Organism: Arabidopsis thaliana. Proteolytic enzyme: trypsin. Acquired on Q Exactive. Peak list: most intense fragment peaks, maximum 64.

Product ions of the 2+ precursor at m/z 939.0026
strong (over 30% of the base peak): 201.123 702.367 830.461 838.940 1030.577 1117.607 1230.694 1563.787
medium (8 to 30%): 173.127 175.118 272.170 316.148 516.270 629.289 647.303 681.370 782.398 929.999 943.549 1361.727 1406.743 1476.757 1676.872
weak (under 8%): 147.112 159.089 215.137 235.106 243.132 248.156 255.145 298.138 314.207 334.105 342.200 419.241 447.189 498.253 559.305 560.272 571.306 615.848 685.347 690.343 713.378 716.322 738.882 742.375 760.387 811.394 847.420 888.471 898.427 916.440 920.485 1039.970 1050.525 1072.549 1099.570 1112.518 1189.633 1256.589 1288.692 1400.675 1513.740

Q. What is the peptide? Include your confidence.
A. TVLSDMLSSLKPWFPR
Match probability: 99%

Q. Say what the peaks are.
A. y5 = 702.367, y9 = 1117.607, y13 = 1563.787, y14^2 = 838.940, y10 = 1230.694, y6 = 830.461, b2 = 201.123, y8 = 1030.577, a2 = 173.127, y14 = 1676.872, y13^2 = 782.398, y11 = 1361.727, y12 = 1476.757, y2 = 272.170, y7 = 943.549, b6-H2O = 629.289, precursor-H2O^2 = 929.999, y11^2 = 681.370, b6 = 647.303, int. LSD = 316.148, y1 = 175.118, b7-H2O = 742.375, b3 = 314.207, b5-H2O = 498.253, b9-H2O = 916.440, b7 = 760.387, y12^2 = 738.882, y3 = 419.241, int. LSDM = 447.189, y2-NH3 = 255.145, y10^2 = 615.848, y9^2 = 559.305, y5-NH3 = 685.347, int. LSD-H2O = 298.138, b8 = 847.420, imm. W = 159.089, y15^2 = 888.471, int. SDM = 334.105

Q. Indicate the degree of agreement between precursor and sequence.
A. m/z calculated: 939.0031. Resulting error: -0.6 ppm.

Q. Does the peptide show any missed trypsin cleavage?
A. Missed sites: 0.

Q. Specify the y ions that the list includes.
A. y1, y2, y3, y5, y6, y7, y8, y9, y10, y11, y12, y13, y14 and y15.

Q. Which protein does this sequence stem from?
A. Uncharacterized protein (C24_LOCUS17743, A0A5S9XSB1), residues 76 to 91 (other genes whose proteins hold it: 3).